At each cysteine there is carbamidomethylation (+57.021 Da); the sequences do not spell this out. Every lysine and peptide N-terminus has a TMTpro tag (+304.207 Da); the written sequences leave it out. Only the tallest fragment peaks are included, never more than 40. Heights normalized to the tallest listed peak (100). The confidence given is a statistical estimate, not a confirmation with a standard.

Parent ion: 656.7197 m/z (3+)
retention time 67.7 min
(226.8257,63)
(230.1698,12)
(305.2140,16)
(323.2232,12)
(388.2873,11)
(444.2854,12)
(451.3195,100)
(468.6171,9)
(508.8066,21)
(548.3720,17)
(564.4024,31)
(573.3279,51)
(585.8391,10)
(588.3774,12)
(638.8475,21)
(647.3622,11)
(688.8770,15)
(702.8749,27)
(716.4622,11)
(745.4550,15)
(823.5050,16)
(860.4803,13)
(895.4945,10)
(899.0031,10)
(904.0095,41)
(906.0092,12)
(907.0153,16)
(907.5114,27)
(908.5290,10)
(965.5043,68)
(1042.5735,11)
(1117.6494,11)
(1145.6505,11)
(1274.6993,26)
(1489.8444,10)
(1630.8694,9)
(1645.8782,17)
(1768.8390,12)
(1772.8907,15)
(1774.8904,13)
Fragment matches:
tag ion: 305.2140
b3++: 323.2232
b5++: 444.2854
y1: 451.3195
b6++: 508.8066
y2: 564.4024
b7++: 573.3279
b8++: 638.8475
b9++: 702.8749
y4: 823.5050
a7: 1117.6494
b7: 1145.6505
Sequence: RALEIEEMQLK, 99%
Modified residues: only the fixed ones
Elemental formula: C74[13C]14H152N18[15N]4O25S
Precursor mass error: +0.1 ppm
Intensity explained: 39%
Bonds covered: 7 of 10
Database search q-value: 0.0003
Neutral mass: 1967.137 Da

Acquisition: Digest: trypsin. Instrument used: Orbitrap Fusion Lumos.